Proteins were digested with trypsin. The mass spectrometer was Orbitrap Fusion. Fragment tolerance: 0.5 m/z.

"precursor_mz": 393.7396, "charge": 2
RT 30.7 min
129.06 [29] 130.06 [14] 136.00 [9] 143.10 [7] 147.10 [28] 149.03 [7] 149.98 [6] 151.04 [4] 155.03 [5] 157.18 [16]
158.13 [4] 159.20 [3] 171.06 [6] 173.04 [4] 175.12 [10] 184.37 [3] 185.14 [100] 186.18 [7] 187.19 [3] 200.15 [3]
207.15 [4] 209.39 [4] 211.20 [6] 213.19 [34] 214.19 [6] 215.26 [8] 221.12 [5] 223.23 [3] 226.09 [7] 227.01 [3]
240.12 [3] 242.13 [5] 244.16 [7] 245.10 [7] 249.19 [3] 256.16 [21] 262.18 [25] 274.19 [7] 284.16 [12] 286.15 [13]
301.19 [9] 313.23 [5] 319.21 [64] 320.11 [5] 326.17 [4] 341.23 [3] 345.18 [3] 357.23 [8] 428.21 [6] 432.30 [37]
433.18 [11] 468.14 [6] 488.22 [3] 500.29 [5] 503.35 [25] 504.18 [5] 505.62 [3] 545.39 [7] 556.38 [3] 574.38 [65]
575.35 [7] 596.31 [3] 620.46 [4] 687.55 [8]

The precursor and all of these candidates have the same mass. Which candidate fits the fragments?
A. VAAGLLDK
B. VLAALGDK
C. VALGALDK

VLAALGDK, listed as B. Ion types: b and y; matched: 8 for A, 10 for B and 8 for C.

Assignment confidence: secure, 99%
Annotated peaks: {"y1": 147.10, "y2": 262.18, "y3": 319.21, "y4": 432.30, "y5": 503.35, "y6": 574.38, "y7": 687.55, "b2": 213.19, "b3": 284.16, "y1-18": 129.06, "y2-18": 244.16, "y3-18": 301.19, "y6-18": 556.38, "a2": 185.14, "a3": 256.16, "y4 13C": 433.18, "y5 13C": 504.18, "y6 13C": 575.35}